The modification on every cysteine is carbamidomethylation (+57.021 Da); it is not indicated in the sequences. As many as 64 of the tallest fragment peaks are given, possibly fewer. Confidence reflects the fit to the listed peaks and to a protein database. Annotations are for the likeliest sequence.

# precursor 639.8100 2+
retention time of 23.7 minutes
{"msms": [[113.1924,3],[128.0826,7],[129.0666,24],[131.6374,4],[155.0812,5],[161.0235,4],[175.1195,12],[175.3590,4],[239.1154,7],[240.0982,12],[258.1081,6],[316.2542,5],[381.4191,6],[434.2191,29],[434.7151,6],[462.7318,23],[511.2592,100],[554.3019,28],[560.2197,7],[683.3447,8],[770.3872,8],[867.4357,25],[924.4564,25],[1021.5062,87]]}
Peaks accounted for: 175.1195 (y1); 554.3019 (y4); 683.3447 (y5); 770.3872 (y6); 867.4357 (y7); 434.2191 (y7^2); 924.4564 (y8); 462.7318 (y8^2); 1021.5062 (y9); 511.2592 (y9^2); 258.1081 (b2); 240.0982 (b2-H2O); 155.0812 (int(PG))
Putative peptide: QQ(deam)PGPSEHIER [toss-up, 55%]; else Q(deam)QPGPSEHIER [toss-up, 45%]
Positional isomers that this scan does not fully resolve.
From protein: Vasodilator-stimulated phosphoprotein (VASP, P50552) | Location: 144-154

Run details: The analysed material came from Homo sapiens. The enzyme used for digestion was trypsin. For these spectra the fragmentation method was HCD.